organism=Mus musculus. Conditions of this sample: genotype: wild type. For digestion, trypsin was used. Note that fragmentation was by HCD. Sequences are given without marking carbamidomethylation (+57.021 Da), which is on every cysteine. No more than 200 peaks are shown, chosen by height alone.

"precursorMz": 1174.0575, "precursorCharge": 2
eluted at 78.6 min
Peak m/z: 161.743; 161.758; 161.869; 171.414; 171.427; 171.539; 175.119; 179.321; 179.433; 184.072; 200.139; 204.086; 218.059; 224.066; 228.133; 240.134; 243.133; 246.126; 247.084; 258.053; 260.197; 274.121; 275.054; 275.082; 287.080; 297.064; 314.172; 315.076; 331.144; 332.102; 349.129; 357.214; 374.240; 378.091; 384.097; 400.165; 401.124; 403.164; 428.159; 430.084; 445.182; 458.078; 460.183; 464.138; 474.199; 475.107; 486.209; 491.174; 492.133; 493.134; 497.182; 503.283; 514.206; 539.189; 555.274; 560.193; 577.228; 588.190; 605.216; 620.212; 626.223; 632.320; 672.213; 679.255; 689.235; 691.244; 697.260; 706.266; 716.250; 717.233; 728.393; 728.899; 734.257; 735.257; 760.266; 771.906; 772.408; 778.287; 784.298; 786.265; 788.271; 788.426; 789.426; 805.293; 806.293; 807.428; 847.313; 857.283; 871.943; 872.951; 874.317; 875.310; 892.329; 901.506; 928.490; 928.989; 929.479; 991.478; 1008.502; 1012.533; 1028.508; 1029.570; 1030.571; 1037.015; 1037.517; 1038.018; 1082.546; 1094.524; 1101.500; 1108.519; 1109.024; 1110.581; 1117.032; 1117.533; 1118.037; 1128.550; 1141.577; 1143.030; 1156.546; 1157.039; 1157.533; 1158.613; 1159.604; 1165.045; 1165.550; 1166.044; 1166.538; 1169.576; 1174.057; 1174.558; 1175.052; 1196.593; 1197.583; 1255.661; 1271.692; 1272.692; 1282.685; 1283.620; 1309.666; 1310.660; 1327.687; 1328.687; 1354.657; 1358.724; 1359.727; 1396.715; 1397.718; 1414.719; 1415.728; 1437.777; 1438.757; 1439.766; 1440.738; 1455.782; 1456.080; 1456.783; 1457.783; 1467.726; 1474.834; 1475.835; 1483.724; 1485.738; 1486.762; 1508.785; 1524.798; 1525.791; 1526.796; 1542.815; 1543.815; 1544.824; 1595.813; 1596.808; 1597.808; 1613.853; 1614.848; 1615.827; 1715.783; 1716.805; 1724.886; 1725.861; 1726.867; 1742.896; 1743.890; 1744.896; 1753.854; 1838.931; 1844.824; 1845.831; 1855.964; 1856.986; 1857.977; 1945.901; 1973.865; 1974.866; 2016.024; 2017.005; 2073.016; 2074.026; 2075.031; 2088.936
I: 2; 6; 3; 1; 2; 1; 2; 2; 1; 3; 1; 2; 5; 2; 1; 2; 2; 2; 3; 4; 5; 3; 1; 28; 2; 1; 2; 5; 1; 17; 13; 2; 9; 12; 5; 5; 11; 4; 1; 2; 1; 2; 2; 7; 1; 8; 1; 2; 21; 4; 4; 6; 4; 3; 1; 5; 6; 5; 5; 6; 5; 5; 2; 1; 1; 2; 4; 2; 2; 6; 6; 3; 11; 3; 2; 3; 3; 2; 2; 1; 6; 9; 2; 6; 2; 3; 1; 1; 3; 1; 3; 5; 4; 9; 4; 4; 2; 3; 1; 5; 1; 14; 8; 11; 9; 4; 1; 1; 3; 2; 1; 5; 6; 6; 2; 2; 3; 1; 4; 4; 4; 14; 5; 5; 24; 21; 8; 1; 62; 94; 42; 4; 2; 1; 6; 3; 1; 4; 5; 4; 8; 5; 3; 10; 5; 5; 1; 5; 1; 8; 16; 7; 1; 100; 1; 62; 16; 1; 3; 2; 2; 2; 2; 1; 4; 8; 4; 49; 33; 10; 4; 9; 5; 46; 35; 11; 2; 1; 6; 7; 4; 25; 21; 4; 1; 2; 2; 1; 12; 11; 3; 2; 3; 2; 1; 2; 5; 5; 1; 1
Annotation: int NL-28 200.139; int CG 218.059; int NL 228.133; int LE 243.133; int CL-28 246.126; a2 247.084; b2-17 258.053; y2 260.197; int CL 274.121; b2 275.082; int LEA 314.172; b3-17 315.076; int GCL 331.144; b3 332.102; y3-17 357.214; y3 374.240; int CGC 378.091; int CLE 403.164; int GCLE 460.183; a4 464.138; int CLEA 474.199; b4-17 475.107; int CGCL 491.174; b4 492.133; b4 M+1 493.134; y4 503.283; int PSLEQ 555.274; b5-17 588.190; b5 605.216; y5 632.320; a6 706.266; b6-18 716.250; b6-17 717.233; y12^2 728.393; y12^2 M+1 728.899; b6 734.257; b6 M+1 735.257; y13^2 771.906; y13^2 M+1 772.408; b7-17 788.271; y6 788.426; y6 M+1 789.426; b7 805.293; b7 M+1 806.293; y14^2 807.428; y15^2 871.943; b8-18 874.317; b8-17 875.310; b8 892.329; y7 901.506; y16^2 928.490; y16^2 M+1 928.989; y17^2 1008.502; y8-17 1012.533; y18-17^2 1028.508; y8 1029.570; y8 M+1 1030.571; y18^2 1037.015; y18^2 M+1 1037.517; y18^2 M+2 1038.018; y19-17^2 1108.519; y19-17^2 M+1 1109.024; y19^2 1117.032; y19^2 M+1 1117.533; y19^2 M+2 1118.037; y9-17 1141.577; y9 1158.613; p-18^2 1165.045; p-17^2 1165.550; p-17^2 M+1 1166.044; p-17^2 M+2 1166.538; p^2 1174.057; p^2 M+1 1174.558; p^2 M+2 1175.052; y10 1271.692; y10 M+1 1272.692; y11 1358.724; y11 M+1 1359.727; y12-18 1437.777; y12-17 1438.757; y12-17 M+1 1439.766; y12 1455.782; y12 M+1 1456.783; y12 M+2 1457.783; y13-18 1524.798; y13-17 1525.791; y13-17 M+1 1526.796; y13 1542.815; y13 M+1 1543.815; y13 M+2 1544.824; y14-17 1596.808; y14-17 M+1 1597.808; y14 1613.853; y14 M+1 1614.848; b15 1715.783; y15-18 1724.886; y15-17 1725.861; y15-17 M+1 1726.867; y15 1742.896; y15 M+1 1743.890; y15 M+2 1744.896; y16-17 1838.931; b16 1844.824; b16 M+1 1845.831; y16 1855.964; b17 1973.865; b17 M+1 1974.866; y17 2016.024; y18 2073.016; y18 M+1 2074.026; y18 M+2 2075.031
Match: NCGCLEASPSLEQLREENLK [99%]
Modifications: only the fixed ones
Elemental formula: C95H159N29O36S2
Calculated mass: 2346.0944 Da
Precursor mass error: +2.6 ppm
Intensity explained: 81%
Bond coverage: 18 of 19
Species: Mus musculus
Order not fixed by the main ion series: L19-K20